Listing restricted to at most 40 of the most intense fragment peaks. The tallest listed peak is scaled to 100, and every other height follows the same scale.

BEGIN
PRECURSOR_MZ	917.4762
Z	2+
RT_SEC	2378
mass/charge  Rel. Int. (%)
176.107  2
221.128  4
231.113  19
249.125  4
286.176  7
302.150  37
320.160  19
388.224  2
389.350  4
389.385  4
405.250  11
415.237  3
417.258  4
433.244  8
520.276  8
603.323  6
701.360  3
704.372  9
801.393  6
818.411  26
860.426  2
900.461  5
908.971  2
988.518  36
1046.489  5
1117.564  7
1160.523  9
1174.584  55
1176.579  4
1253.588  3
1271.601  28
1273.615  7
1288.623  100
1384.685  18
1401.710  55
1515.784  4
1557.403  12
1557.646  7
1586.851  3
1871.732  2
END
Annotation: 417.26 y3 +NRK | 603.32 y5 +GE | 704.37 y6 +T | 818.41 y7 +N | 988.52 y9 +AV | 1117.56 y10 +E | 1174.58 y11 +G | 1288.62 y12 +N | 1401.71 y13 +L | 701.36 y13++ | 249.13 b2 +FT | 320.16 b3 +A | 433.24 b4 +L | 801.39 y7-NH3 | 1271.60 y12-NH3 | 1384.69 y13-NH3 | 231.11 b2-H2O | 302.15 b3-H2O | 415.24 b4-H2O | 221.13 a2 | 405.25 a4 | 908.97 precursor-NH3++ | 286.18 int. TAL
Assignment: FTALLNGEAVNTGENRK 99%
Modified residues: none
Intensity explained: 85%
Cleavages seen: 11 of 16
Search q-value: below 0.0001
Source protein: Glucose-6-phosphate isomerase (pgi, A0A0B7H033)
Order taken from the database: F1-T2, A9-V10, G13-E14, N15-K17

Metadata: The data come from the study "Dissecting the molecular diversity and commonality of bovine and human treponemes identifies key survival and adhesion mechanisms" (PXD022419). Conditions of this sample: organism: Treponema phagedenis; material: cell pellet. Digestion enzyme: trypsin. These spectra were measured on Q Exactive.